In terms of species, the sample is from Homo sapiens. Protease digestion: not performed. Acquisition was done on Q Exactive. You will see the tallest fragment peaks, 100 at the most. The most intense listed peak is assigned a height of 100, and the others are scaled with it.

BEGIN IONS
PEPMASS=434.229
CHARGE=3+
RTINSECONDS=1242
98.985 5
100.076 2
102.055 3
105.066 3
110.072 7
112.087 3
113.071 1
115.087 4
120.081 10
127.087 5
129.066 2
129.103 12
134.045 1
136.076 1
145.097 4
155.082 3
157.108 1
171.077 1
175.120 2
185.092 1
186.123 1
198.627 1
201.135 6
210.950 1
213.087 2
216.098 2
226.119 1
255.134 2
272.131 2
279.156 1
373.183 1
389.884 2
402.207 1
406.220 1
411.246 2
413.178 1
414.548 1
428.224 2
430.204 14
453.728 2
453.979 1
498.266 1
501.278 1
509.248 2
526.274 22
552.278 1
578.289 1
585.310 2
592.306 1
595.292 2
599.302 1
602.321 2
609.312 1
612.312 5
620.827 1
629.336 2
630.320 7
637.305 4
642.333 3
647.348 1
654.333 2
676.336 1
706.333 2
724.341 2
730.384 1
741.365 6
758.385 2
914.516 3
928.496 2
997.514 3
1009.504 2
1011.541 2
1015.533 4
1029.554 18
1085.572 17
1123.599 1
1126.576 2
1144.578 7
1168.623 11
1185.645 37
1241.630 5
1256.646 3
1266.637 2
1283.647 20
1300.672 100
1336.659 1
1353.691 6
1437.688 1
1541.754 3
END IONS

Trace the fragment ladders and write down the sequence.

From precursor m/z 434.229 and charge 3+, the neutral mass comes to 1299.665 Da.

The y-ion series, read from the C-terminus, with a start of 19.018 (water plus a proton):
y1 134.045: +115.027 = D
y ion 928.496: +794.451 = residues not identified by this step
y ion 1029.554: +101.058 = T
y ion 1144.578: +115.024 = D
Gap between the last y ion and the whole peptide (MH+): 156.09 = R

Reading the b ions from the N-terminus, with a proton (1.007) as the start:
b2 272.131: +271.124 = a gap consistent with D + R
b3 373.183: +101.052 = T
b4 430.204: +57.021 = G
b6 630.320: +200.116 = a gap consistent with L/I + S, or T + V
b7 758.385: +128.065 = Q
b9 1011.541: +253.156 = a gap consistent with P + R
End of the b ladder to MH+ - H2O: 271.12 = a gap consistent with D + R

Between the cleavages of b 1011.541 and y 134.045, by the precursor mass: 156.09 = R

That gives RDTG[200.116 Da]Q[253.156 Da]RD; these steps do not settle the rest.

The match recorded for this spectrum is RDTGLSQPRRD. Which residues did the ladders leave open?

200.116 Da is LS, whose residues add up to 200.116.
253.156 Da is PR, whose residues add up to 253.154.
Whole peptide: calculated 1299.664 Da, measured 1299.665.

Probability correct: 99%
Peak labels: 112.087: immonium R-NH3; 134.045: y1; 272.131: b2; 373.183: b3; 413.178: b4-NH3; 428.224: b8++; 430.204: b4; 526.274: y4-NH3; 612.312: b6-H2O; 630.320: b6; 654.333: y5-NH3; 730.384: a7; 741.365: b7-NH3; 758.385: b7; 928.496: y8; 1011.541: b9; 1029.554: y9; 1126.576: y10-H2O; 1144.578: y10; 1300.672: prec